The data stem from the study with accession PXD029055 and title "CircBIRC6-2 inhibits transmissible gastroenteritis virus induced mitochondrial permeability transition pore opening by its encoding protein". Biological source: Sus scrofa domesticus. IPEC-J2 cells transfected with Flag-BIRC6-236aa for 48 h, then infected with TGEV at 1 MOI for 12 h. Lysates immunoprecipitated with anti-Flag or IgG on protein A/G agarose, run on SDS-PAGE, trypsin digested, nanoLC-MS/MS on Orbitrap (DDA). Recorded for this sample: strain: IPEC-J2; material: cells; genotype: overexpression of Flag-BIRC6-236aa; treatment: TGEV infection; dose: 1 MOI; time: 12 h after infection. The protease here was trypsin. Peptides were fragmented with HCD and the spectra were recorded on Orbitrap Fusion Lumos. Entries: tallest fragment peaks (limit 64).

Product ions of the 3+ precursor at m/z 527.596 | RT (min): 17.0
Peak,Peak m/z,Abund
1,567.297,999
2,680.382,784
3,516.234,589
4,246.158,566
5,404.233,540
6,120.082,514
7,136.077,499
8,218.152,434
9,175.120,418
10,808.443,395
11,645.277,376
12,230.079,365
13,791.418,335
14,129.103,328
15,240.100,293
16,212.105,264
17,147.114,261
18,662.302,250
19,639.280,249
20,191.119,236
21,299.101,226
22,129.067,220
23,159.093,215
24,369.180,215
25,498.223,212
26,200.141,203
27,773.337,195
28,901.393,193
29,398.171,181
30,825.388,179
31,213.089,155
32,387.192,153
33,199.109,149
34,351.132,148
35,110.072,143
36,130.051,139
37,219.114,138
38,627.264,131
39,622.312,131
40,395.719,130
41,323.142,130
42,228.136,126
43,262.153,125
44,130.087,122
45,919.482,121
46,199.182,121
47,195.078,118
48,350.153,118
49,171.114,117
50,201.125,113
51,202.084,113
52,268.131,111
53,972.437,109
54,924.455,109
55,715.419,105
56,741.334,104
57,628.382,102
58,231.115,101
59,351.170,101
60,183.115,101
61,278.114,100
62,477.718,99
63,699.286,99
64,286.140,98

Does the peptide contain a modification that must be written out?
No modification to report.

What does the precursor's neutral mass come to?
The m/z less the proton mass (1.00728), all multiplied by 3, is 1579.766 Da.

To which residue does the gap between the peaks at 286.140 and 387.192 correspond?
They sit 101.052 apart, and that matches threonine (T) (residue mass 101.048).

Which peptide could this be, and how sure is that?
PTSTEEQQLYWAK (prob. 0.99)

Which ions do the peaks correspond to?
y1 (147.11), y2 (218.15), y3 (404.23), y4 (567.30), y5 (680.38), y6 (808.44), b2 (199.11), b3 (286.14), b4 (387.19), b5 (516.23), b6 (645.28), b7 (773.34), b8 (901.39), y1-H2O (129.10), y1-NH3 (130.09), y2-H2O (200.14), y2-NH3 (201.13), y6-NH3 (791.42), y7-NH3 (919.48), b3-H2O (268.13), b4-H2O (369.18), b5-H2O (498.22), b6-H2O (627.26), a2 (171.11), int. YW (350.15), imm Y (136.08), imm W (159.09)

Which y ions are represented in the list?
y1, y2, y3, y4, y5 and y6.

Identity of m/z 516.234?
What appears at m/z 516.234 is b5, namely the first 5 residues (PTSTE), charge 1+.